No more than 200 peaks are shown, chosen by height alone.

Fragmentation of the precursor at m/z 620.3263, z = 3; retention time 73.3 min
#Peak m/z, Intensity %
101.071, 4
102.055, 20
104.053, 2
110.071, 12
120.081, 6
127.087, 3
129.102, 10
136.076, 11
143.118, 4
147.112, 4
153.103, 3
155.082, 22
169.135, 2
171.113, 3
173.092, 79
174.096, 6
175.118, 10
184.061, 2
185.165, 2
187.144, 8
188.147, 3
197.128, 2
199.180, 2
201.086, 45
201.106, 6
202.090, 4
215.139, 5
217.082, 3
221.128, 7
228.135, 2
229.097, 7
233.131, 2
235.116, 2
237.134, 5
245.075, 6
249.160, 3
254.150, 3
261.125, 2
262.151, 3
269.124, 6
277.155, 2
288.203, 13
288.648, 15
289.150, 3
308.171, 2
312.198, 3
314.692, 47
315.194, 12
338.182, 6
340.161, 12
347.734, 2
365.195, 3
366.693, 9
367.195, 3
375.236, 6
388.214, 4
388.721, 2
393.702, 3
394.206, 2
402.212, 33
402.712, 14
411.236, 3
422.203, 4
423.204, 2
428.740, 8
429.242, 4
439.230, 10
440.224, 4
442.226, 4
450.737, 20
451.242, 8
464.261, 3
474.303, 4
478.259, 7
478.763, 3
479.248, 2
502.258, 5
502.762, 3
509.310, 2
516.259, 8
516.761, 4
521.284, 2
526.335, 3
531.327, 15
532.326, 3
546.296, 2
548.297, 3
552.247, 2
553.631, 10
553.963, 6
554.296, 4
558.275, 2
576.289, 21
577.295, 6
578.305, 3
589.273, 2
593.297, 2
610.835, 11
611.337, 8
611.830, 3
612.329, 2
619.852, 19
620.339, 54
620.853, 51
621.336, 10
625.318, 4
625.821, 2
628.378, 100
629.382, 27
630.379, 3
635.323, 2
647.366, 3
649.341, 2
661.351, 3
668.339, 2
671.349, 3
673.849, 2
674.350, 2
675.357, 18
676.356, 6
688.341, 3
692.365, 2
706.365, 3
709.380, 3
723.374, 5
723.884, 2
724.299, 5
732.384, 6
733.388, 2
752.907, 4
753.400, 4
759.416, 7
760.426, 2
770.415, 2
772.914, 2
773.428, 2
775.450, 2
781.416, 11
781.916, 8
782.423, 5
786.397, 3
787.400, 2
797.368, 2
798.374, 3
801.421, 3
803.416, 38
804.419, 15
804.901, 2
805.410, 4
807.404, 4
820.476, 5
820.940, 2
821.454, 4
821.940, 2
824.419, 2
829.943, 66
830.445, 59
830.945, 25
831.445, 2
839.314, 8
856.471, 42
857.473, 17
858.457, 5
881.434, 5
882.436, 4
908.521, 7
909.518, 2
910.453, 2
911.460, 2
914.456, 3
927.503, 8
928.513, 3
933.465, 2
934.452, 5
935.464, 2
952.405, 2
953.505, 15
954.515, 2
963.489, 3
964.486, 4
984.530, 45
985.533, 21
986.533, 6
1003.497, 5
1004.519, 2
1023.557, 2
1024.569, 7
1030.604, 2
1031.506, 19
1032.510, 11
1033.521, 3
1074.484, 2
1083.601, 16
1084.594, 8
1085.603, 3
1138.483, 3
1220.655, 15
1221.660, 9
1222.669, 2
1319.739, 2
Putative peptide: AEPGNAVHVGAPMPGVISR (secure, 99%)
Chemical formula: C80H131N25O24S; Calculated monoisotopic mass: 1857.9520 Da; Mass error: +2.8 ppm; Intensity explained: 55%; Precursor neutral mass: 1857.957 Da
Labelled peaks:
ion	m/z
y6+	628.378
a2+	173.092
y17++	829.943
y17++ M+1	830.445
y6++	314.692
b2+	201.086
y10+	984.530
y8+	856.471
y6+ M+1	629.382
y17++ M+2	830.945
internal PG	155.082
internal PGNAVH	576.289
y10+ M+1	985.533
immonium E	102.055
y8+ M+1	857.473
y11+	1083.601
y5+	531.327
y12+	1220.655
y6++ M+1	315.194
internal PGNA	340.161
immonium H	110.071
y16++	781.416
y12++	610.835
internal PGNAV	439.230
y1+	175.118
y17+++	553.631
y12+ M+1	1221.660
y8++	428.740
y16++ M+1	781.916
y12++ M+1	611.337
y9+	927.503
y7+	759.416
y3+	375.236
y17+++ M+1	553.963
internal PGNAVH M+1	577.295
internal PGN	269.124
a2+ M+1	174.096
y10+ M+2	986.533
b11+	1003.497
internal VH	237.134
y16++ M+2	782.423
y8++ M+1	429.242
y17+++ M+2	554.296
y15++	752.907
y4+	474.303
b2+ M+1	202.090
internal AV-CO	143.118
y5+ M+1	532.326
y9+ M+1	928.513
y9++	464.261
internal HVGA	365.195
b10-H2O+	914.456
y6+ M+2	630.379
internal PGV	254.150
internal PG-CO	127.087
y2+	262.151
internal AV	171.113
immonium M	104.053
y7+ M+1	760.426
y12+ M+2	1222.669
internal VGA	228.135
y17-H2O++	820.940
y17++ M+3	831.445
y16+++	521.284
internal AVH	308.171
Another precursor seems to contribute: IKVANPVADLDGDEM(ox)TR [z=3] - y3+ 423.204, b5+ 526.335, y4+ 552.247, y7+ 839.314, b9+ 908.521, y8+ 952.405

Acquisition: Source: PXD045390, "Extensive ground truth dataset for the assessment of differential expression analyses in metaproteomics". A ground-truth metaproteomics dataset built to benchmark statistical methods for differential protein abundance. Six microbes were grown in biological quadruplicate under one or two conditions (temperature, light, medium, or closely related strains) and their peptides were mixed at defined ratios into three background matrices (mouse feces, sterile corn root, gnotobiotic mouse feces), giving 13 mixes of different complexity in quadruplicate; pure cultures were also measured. Proteolytic enzyme: trypsin. Tandem mass spectra were obtained on Orbitrap Exploris 480 by means of HCD fragmentation.